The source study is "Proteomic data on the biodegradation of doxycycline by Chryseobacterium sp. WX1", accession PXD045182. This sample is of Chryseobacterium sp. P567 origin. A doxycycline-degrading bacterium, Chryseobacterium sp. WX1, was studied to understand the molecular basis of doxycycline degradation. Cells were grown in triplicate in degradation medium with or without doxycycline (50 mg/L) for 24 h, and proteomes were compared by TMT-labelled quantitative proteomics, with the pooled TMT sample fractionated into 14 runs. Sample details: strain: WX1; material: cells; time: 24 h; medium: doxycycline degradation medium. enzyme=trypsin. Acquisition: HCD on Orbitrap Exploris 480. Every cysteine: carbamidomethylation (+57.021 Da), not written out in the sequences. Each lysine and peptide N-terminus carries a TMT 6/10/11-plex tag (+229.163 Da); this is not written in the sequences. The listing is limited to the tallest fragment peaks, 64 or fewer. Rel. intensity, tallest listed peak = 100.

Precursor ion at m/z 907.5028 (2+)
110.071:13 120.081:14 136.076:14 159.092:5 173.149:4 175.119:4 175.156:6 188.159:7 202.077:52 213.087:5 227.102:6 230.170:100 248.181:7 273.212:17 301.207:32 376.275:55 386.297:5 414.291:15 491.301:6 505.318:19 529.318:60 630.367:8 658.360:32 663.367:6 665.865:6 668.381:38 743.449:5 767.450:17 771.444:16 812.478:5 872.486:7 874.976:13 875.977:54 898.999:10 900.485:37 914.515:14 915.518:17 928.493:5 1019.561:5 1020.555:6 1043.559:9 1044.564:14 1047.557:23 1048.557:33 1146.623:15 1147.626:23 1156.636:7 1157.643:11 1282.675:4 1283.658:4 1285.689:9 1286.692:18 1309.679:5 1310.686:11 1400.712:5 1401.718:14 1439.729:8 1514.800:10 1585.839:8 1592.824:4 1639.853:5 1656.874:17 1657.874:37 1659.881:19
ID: ALDELEFVYEK
ID confidence: 99%
Elemental formula: C79[13C]8H134N14[15N]2O25
Calculated monoisotopic mass: 1812.9915 Da
Explained intensity: 55%
Bond coverage: 10 of 10
Neutral mass: 1812.991 Da
Residues whose order the peaks leave open: none
Fragment ions:
| m/z | ion |
|---|---|
| 376.275 | y1 |
| 505.318 | y2 |
| 668.381 | y3 |
| 767.450 | y4 |
| 914.515 | y5 |
| 1043.559 | y6 |
| 1156.636 | y7 |
| 1285.689 | y8 |
| 1400.712 | y9 |
| 301.207 | b1 |
| 414.291 | b2 |
| 529.318 | b3 |
| 658.360 | b4 |
| 771.444 | b5 |
| 900.485 | b6 |
| 1047.557 | b7 |
| 1146.623 | b8 |
| 1309.679 | b9 |
| 273.212 | a1 |
| 386.297 | a2 |
| 630.367 | a4 |
| 743.449 | a5 |
| 872.486 | a6 |
| 1019.561 | a7 |
| 120.081 | F immonium |
| 136.076 | Y immonium |
| 230.170 | intact tag |